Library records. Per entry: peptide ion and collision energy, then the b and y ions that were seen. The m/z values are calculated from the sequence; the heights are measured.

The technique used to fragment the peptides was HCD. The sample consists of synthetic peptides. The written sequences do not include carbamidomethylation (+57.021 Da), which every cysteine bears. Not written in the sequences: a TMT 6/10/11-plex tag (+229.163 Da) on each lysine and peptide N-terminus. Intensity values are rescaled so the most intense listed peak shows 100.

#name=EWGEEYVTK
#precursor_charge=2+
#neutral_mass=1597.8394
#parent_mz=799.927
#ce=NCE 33
359.213/100 "b1"
376.276/55 "y1"
477.323/66 "y2"
545.292/33 "b2"
576.392/32 "y3"
602.314/16 "b3"
731.356/33 "b4"
739.455/38 "y4"
860.399/43 "b5"
868.498/25 "y5"
997.540/8 "y6"
1023.462/31 "b6"
1054.562/30 "y7"
1122.531/24 "b7"
1223.578/9 "b8"
1240.641/26 "y8"
//

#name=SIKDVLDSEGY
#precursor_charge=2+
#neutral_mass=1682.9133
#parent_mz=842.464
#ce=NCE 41
182.081/14 "y1"
239.103/8 "y2"
317.202/23 "b1"
430.286/16 "b2"
501.323/31 "b5++"
557.865/16 "b6++"
615.379/100 "b7++"
658.895/16 "b8++"
723.416/9 "b9++"
751.927/3 "b10++"
787.544/3 "b3"
902.571/28 "b4"
1001.640/8 "b5"
1229.751/8 "b7"
1254.641/2 "y9"
//

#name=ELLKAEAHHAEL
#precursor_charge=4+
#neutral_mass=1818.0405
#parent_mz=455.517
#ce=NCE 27
132.102/18 "y1"
339.172/3 "y6++"
359.213/3 "b1"
439.212/2 "y8++"
450.943/2 "b8+++"
469.241/3 "y4"
471.823/34 "b4++"
472.297/22 "b2"
496.629/24 "b9+++"
507.342/15 "b5++"
520.308/34 "b10+++"
563.323/100 "b11+++"
571.863/16 "b6++"
585.381/1 "b3"
606.299/3 "y5"
607.381/5 "b7++"
617.841/4 "y9++"
675.911/21 "b8++"
677.337/3 "y6"
806.379/2 "y7"
877.416/2 "y8"
//

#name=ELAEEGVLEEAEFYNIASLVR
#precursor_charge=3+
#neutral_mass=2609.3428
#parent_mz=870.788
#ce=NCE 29
175.119/18 "y1"
274.187/7 "y2"
359.213/2 "b1"
387.271/7 "y3"
472.297/3 "b2"
474.303/42 "y4"
543.334/6 "b3"
545.341/29 "y5"
658.425/10 "y6"
672.377/14 "b4"
772.468/32 "y7"
801.419/13 "b5"
858.441/52 "b6"
935.531/52 "y8"
957.509/100 "b7"
1034.515/3 "y18++"
1070.593/40 "b8"
1082.599/49 "y9"
1199.636/24 "b9"
1211.642/32 "y10"
1282.679/23 "y11"
1328.678/15 "b10"
1399.715/7 "b11"
1411.722/16 "y12"
1528.758/10 "b12"
1540.764/11 "y13"
1653.848/3 "y14"
1675.826/4 "b13"
//

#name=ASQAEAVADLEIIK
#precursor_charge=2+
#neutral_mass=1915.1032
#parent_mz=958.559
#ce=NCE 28
301.207/30 "b1"
376.276/100 "y1"
388.239/13 "b2"
489.360/40 "y2"
516.298/25 "b3"
587.335/29 "b4"
602.444/35 "y3"
716.378/46 "b5"
731.486/17 "y4"
787.415/38 "b6"
844.570/81 "y5"
886.483/80 "b7"
1030.635/54 "y7"
1072.547/80 "b9"
1129.703/25 "y8"
1185.631/17 "b10"
1200.740/24 "y9"
1314.674/40 "b11"
1329.783/19 "y10"
1400.820/18 "y11"
1427.758/30 "b12"
1540.842/23 "b13"
1615.910/18 "y13"
//

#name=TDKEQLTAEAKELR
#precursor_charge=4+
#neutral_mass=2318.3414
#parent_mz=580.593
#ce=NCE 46
175.119/90 "y1"
288.203/100 "y2"
331.218/13 "b1"
387.755/1 "y4++"
402.255/17 "b3++"
417.246/5 "y3"
423.274/16 "y5++"
446.245/50 "b2"
463.275/14 "y10+++"
466.776/38 "b4++"
523.314/6 "y7++"
530.806/59 "b5++"
573.838/14 "y8++"
587.348/17 "b6++"
625.375/4 "y12+++"
630.380/6 "y9++"
635.042/4 "b11+++"
637.871/13 "b7++"
663.718/2 "y13+++"
673.390/7 "b8++"
678.056/4 "b12+++"
694.409/3 "y10++"
715.751/7 "b13+++"
737.911/10 "b9++"
758.930/2 "y11++"
773.430/4 "b10++"
845.541/6 "y5"
932.545/2 "b4"
974.583/5 "y6"
1016.580/2 "b12++"
1045.620/7 "y7"
1060.604/2 "b5"
1146.668/8 "y8"
1259.752/4 "y9"
//

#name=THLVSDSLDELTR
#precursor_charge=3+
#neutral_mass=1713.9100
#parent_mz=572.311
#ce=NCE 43
175.119/15 "y1"
234.642/17 "b2++"
276.167/4 "y2"
291.184/9 "b3++"
331.218/22 "b1"
340.718/2 "b4++"
384.234/2 "b5++"
389.251/8 "y3"
441.748/2 "b6++"
468.277/100 "b2"
518.293/20 "y4"
581.361/15 "b3"
633.320/10 "y5"
680.429/2 "b4"
746.404/3 "y6"
833.436/10 "y7"
948.463/3 "y8"
1035.495/9 "y9"
1134.564/2 "y10"
//

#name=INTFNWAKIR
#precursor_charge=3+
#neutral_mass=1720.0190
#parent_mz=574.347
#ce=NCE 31
175.119/85 "y1"
288.203/9 "y2"
323.234/6 "y3++"
343.254/28 "b1"
358.753/6 "y4++"
451.792/24 "y5++"
457.297/13 "b2"
508.814/14 "y6++"
558.345/49 "b3"
582.348/12 "y7++"
632.872/16 "y8++"
645.461/10 "y3"
689.893/98 "y9++"
705.413/32 "b4"
716.498/14 "y4"
717.419/100 "b8++"
773.961/97 "b9++"
819.456/68 "b5"
1005.536/6 "b6"
1016.620/14 "y6"
1076.573/6 "b7"
1163.689/5 "y7"
1264.736/3 "y8"
1378.779/3 "y9"
//